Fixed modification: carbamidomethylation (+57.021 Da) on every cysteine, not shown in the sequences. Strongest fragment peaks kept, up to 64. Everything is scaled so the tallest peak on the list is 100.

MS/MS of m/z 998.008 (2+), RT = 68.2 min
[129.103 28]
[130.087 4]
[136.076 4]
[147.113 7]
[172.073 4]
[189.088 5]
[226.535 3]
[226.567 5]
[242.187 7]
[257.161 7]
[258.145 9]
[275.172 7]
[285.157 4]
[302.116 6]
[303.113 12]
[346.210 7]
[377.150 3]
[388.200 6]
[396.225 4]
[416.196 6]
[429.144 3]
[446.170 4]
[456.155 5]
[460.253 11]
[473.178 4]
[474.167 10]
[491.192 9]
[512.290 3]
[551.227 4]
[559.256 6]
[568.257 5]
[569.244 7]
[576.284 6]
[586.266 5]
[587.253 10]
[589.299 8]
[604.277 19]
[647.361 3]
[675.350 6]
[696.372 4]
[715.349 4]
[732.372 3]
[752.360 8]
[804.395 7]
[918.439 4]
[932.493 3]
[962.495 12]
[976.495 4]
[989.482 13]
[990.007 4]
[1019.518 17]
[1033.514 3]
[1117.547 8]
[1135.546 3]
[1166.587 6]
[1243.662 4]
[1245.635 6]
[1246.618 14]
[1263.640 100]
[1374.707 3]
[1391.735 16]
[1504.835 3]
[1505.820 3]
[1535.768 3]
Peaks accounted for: y_1-H2O+ (129.103) | y_1-NH3+ (130.087) | immonium Y (136.076) | y_1+ (147.113) | internal GN (172.073) | b_2+ (189.088) | internal LK (242.187) | y_2-H2O+ (257.161) | y_2-NH3+ (258.145) | y_2+ (275.172) | internal GNL (285.157) | b_3-H2O+ (302.116) | internal MGN (303.113) | y_3+ (346.210) | b_4+ (377.150) | internal MGNL (416.196) | y_4+ (460.253) | b_5-H2O+ (473.178) | b_5-NH3+ (474.167) | b_5+ (491.192) | internal PFGPL (512.290) | a_6+ (576.284) | b_6-H2O+ (586.266) | b_6-NH3+ (587.253) | y_5+ (589.299) | b_6+ (604.277) | internal PFGPLY (675.350) | y_12++ (696.372) | b_7-NH3+ (715.349) | b_7+ (732.372) | y_6+ (752.360) | y_8+ (962.495) | b_9+ (976.495) | y_9+ (1019.518) | b_10+ (1033.514) | y_10+ (1166.587) | b_12+ (1243.662) | y_11-H2O+ (1245.635) | y_11-NH3+ (1246.618) | y_11+ (1263.640) | y_12-NH3+ (1374.707) | y_12+ (1391.735) | b_14+ (1535.768)
Sequences that fit:
  STMGNLKPFGPLYENAQK (high)
Mods: none; Calculated monoisotopic mass: 1993.9931 Da; Backbone bonds with an ion: 14 of 17; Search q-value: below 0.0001; Measured neutral mass: 1994.001 Da; Peptide ends: one end was not made by the enzyme

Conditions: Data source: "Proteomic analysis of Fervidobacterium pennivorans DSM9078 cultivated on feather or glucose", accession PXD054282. Taxon: Fervidobacterium pennivorans DSM 9078. Recorded for this sample: strain: DSM 9078; genome: CP003260. For digestion, trypsin was used. Run on Orbitrap Exploris 480.